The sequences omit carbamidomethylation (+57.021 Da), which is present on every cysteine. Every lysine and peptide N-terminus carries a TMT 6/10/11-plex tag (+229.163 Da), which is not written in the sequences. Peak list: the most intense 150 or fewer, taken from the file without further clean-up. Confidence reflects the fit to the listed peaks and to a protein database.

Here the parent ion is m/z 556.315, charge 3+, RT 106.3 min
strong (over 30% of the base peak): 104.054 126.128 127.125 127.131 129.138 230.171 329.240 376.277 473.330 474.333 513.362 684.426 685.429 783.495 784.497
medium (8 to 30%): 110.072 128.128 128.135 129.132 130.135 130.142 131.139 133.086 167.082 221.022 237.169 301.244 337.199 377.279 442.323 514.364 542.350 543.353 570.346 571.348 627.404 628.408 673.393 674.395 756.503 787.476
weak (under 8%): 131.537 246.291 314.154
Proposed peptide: VLANGVLMS(+79.97)PK (90%)
Modified residues: phosphorylation on S9
Formula: C66[13C]8H130N15[15N]2O21PS
Matched intensity: 82%
Neutral mass: 1665.923 Da
Peak labels: 104.054 (imm(M)), 126.128 (reporter ion), 127.125 (reporter ion), 127.131 (reporter ion), 128.128 (reporter ion), 128.135 (reporter ion), 129.132 (reporter ion), 129.138 (reporter ion), 130.135 (reporter ion), 130.142 (reporter ion), 131.139 (reporter ion), 230.171 (whole tag), 237.169 (y2++), 301.244 (a1), 329.240 (b1), 337.199 (y4-H3PO4++), 376.277 (y1), 377.279 (y1 13C), 442.323 (b2), 473.330 (y2), 474.333 (y2 13C), 513.362 (b3), 514.364 (b3 13C), 542.350 (y3-H3PO4), 627.404 (b4), 628.408 (b4 13C), 673.393 (y4-H3PO4), 684.426 (b5), 685.429 (b5 13C), 783.495 (b6)

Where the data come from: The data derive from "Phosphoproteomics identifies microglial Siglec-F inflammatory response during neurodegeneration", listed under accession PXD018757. Organism: Mus musculus. Sample conditions: method: TMT labelled, phosphopeptide enrichment, LC-MS/MS. Proteins were cut into peptides with trypsin. Acquired with HCD fragmentation.